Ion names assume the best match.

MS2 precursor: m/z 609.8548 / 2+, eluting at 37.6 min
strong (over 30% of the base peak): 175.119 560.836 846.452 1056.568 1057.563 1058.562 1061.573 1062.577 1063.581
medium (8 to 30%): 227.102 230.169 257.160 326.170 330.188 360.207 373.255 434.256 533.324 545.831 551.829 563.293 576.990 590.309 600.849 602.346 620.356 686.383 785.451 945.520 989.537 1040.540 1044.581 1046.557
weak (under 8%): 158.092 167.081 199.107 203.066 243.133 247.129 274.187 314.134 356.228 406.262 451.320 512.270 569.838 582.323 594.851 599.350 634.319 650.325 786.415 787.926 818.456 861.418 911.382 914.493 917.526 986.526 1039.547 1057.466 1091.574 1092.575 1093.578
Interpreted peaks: 175.12 y1; 274.19 y2; 373.26 y3; 599.35 y5; 686.38 y6; 785.45 y7; 434.26 b1; 533.32 b2; 620.36 b3; 846.45 b5; 945.52 b6; 1044.58 b7; 158.09 y1-NH3; 257.16 y2-NH3; 356.23 y3-NH3; 582.32 y5-NH3; 602.35 b3-H2O; 406.26 a1; 818.46 a5; 917.53 a6; 600.85 parent-H2O++; 314.13 internal-SPE; 326.17 internal-PEV
Candidate sequences:
* (+304.21)-EVSPEVVR (confidence 99%)
Precursor mass error: +0.8 ppm; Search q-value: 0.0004; Taxon: Homo sapiens; Stretches of unproven order: P4-E5

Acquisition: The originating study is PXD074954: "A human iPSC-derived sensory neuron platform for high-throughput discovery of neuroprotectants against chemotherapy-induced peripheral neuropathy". Source organism: Homo sapiens. The sample: run type: fraction series; extract: Fe-NTA phosphopeptide enrichment; fraction: 17. Digestion enzyme: trypsin. The mass spectrometer used was Orbitrap Ascend, with HCD as the fragmentation method.